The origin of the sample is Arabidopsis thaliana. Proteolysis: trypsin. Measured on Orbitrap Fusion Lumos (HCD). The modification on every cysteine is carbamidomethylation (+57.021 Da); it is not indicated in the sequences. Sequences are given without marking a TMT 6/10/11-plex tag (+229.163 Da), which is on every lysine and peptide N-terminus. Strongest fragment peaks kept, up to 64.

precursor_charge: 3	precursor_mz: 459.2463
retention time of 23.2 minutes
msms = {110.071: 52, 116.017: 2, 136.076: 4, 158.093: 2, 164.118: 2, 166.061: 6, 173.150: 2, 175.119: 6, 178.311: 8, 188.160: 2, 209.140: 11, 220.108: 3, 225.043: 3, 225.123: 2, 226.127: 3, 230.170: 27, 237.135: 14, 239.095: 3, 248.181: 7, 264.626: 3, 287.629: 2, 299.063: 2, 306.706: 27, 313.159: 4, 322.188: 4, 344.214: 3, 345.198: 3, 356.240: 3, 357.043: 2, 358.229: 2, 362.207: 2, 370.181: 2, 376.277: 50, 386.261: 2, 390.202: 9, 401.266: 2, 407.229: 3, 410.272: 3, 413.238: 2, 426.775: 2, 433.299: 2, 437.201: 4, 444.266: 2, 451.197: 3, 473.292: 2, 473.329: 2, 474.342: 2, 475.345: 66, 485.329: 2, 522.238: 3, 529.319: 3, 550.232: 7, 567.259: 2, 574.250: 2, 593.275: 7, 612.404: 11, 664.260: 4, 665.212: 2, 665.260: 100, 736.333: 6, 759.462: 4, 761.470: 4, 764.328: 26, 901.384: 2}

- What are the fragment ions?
  y1 at 376.277 | y2 at 475.345 | y3 at 612.404 | y3++ at 306.706 | y4++ at 356.240 | b1 at 390.202 | b2 at 550.232 | b3 at 665.260 | b4 at 764.328 | b5 at 901.384 | b5++ at 451.197 | a1 at 362.207 | a2 at 522.238 | a4 at 736.333 | internal VH-CO at 209.140 | internal VH at 237.135 | imm(H) at 110.071 | whole tag at 230.170

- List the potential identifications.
  CCDVHVK - confident